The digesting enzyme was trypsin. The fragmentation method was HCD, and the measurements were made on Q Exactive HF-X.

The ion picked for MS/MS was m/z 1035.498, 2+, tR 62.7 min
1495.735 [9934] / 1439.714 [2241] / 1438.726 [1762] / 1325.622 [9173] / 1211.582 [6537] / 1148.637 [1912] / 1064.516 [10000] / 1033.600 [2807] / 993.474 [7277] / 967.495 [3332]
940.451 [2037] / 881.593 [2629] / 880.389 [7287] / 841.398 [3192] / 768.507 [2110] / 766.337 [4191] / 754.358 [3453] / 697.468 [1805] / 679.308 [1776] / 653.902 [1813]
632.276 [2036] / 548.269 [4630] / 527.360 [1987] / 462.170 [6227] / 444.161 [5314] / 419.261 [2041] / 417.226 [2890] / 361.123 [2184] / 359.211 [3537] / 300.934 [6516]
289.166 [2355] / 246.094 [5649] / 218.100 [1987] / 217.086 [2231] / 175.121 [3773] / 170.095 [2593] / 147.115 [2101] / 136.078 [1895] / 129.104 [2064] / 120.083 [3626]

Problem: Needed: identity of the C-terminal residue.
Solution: The residue is arginine (R).

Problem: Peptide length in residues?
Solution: It has 18 residues.

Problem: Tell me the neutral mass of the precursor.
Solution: With 1.00728 as the proton mass, (m/z − 1.00728) × 2 = 2068.981 Da.

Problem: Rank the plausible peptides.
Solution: NMDTLGLNFALNSMMQNR
Reliability: 99%

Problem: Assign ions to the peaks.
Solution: imm(F) (120.083), y1 (175.121), int(DT) (217.086), a2 (218.100), b2 (246.094), y2 (289.166), b3 (361.123), y3 (417.226), b4-H2O (444.161), b4 (462.170), y4 (548.269), b6 (632.276), y5 (679.308), y6 (766.337), b8-H2O (841.398), y7 (880.389), y8 (993.474), y9 (1064.516), y10 (1211.582), y11 (1325.622), y12 (1438.726), y13 (1495.735)